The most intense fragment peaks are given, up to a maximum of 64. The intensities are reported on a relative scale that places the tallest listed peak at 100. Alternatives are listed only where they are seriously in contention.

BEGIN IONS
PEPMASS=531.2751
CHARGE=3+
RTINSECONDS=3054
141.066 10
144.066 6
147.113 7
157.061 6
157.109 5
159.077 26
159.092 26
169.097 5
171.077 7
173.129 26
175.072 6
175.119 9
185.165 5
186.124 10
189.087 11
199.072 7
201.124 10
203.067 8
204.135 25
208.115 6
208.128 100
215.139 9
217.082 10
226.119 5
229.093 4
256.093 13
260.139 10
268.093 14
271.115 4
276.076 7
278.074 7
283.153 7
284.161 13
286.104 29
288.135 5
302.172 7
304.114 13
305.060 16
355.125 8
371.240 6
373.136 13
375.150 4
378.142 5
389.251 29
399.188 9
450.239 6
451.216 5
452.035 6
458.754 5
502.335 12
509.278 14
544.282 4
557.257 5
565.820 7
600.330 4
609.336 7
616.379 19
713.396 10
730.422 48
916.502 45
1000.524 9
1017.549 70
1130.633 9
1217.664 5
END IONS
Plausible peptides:
#1 ASDTSITWNNLK(+57.02)GK, 90%
PTMs: carbamidomethylation on K12; Chemical formula: C68H110N20O24; Calculated mass: 1590.8002 Da; Error: +2.1 ppm; Share of listed intensity explained: 71%; Bond coverage: 11 of 13; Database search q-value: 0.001
Fragment ions: {"141.066": "b2-H2O", "147.113": "y1", "159.077": "b2", "159.092": "Imm-W", "171.077": "internal TS-H2O", "173.129": "internal SI-CO", "175.072": "internal SD-CO", "186.124": "y2-H2O", "189.087": "internal TS", "199.072": "internal DT-H2O", "201.124": "internal SI", "203.067": "internal SD", "204.135": "y2", "215.139": "internal IT", "217.082": "internal DT", "229.093": "internal NN", "256.093": "b3-H2O", "260.139": "internal TW-CO", "284.161": "internal TSI-H2O", "286.104": "internal SDT-H2O", "288.135": "internal TW", "302.172": "internal TSI", "304.114": "internal SDT", "371.240": "y3-H2O", "375.150": "b4", "389.251": "y3", "450.239": "y7-NH3²⁺", "458.754": "y7²⁺", "502.335": "y4", "509.278": "y8²⁺", "557.257": "b6-H2O", "565.820": "y9²⁺", "600.330": "y10-H2O²⁺", "609.336": "y10²⁺", "616.379": "y5", "713.396": "y6-NH3", "730.422": "y6", "916.502": "y7", "1000.524": "y8-NH3", "1017.549": "y8", "1130.633": "y9", "1217.664": "y10"}

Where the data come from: Sample organism: Mus musculus. Sample details: material: cerebrospinal fluid. The protein sample was treated with trypsin for digestion. Acquisition: HCD on Q Exactive HF.